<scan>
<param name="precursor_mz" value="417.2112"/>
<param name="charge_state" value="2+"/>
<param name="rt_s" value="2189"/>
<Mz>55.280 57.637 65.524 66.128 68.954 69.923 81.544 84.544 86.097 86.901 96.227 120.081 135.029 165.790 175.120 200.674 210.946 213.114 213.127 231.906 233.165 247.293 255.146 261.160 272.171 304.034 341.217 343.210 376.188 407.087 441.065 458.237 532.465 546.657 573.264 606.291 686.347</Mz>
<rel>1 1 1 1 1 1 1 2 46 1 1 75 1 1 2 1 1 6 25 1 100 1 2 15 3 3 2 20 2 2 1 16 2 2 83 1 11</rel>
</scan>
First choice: FIDDAPR
Probability: 99%
Also possible: -
Modifications: none
Molecular formula: C37H56N10O12
Calculated mass: 832.4079 Da
Precursor mass error: -0.1 ppm
Share of listed intensity explained: 85%
Bonds covered: 6 of 6
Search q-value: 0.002
From protein: 6-phosphogluconolactonase (CNAG_01216, J9VKE5)
Measured neutral mass: 832.408 Da
Fragment assignments: L/I immonium = 86.097; F immonium = 120.081; y(1) = 175.120; a(2) = 233.165; y(2)-NH3 = 255.146; b(2) = 261.160; y(2) = 272.171; y(3) = 343.210; b(3) = 376.188; y(4) = 458.237; y(5) = 573.264; y(6) = 686.347

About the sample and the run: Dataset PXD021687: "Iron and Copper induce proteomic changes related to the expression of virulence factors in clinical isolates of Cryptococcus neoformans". Taxon: Cryptococcus neoformans VNI. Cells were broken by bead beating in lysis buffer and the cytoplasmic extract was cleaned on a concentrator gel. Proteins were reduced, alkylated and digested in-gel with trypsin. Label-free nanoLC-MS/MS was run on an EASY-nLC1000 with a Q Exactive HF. Sample conditions: strain: clinical isolate 2807 (VNI); material: cytoplasmic protein extract of yeast cells; medium: minimal medium. Proteins were cut into peptides with trypsin. The data come from Q Exactive HF.